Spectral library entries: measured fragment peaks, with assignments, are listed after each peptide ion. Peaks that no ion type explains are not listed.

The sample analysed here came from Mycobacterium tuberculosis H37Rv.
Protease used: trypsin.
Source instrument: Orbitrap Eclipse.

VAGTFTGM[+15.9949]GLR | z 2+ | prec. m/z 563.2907
120.081,30.04 = imm F;
143.118,66.63 = a2;
171.113,46.46 = b2;
175.119,48.17 = y1;
440.721,25.23 = y8-H2O 2+;
485.286,29.50 = y5-CH4SO;
549.283,61.45 = y5;
586.332,49.26 = y6-CH4SO;
650.330,73.45 = y6;
733.401,51.66 = y7-CH4SO;
797.397,50.79 = y7;
891.469,100.00 = y9-CH4SO;
955.467,86.70 = y9;
962.506,29.55 = y10-CH4SO;
1026.504,32.58 = y10
Est. probability: 99%

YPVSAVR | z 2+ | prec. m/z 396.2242
136.076,52.78 = imm Y;
158.092,9.06 = y1-NH3;
175.119,49.08 = y1;
233.129,9.31 = a2;
257.161,9.02 = y2-NH3;
314.693,21.88 = y6 2+;
432.257,100.00 = y4;
531.326,80.71 = y5;
628.377,35.35 = y6
Est. probability: 98%

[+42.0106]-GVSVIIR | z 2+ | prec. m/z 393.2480
158.092,11.75 = y1-NH3;
159.112,21.22 = internal VS-CO;
171.112,11.11 = a2;
175.118,64.11 = y1;
187.107,9.81 = internal VS;
199.107,14.81 = b2;
199.180,9.96 = internal II-CO;
227.175,3.74 = internal II;
268.129,28.96 = b3-H2O;
271.176,15.71 = y2-NH3;
288.203,15.50 = y2;
300.192,10.28 = internal SVI;
367.197,7.20 = b4-H2O;
384.259,9.03 = y3-NH3;
401.287,59.86 = y3;
500.356,34.01 = y4;
587.388,100.00 = y5
Est. probability: 99%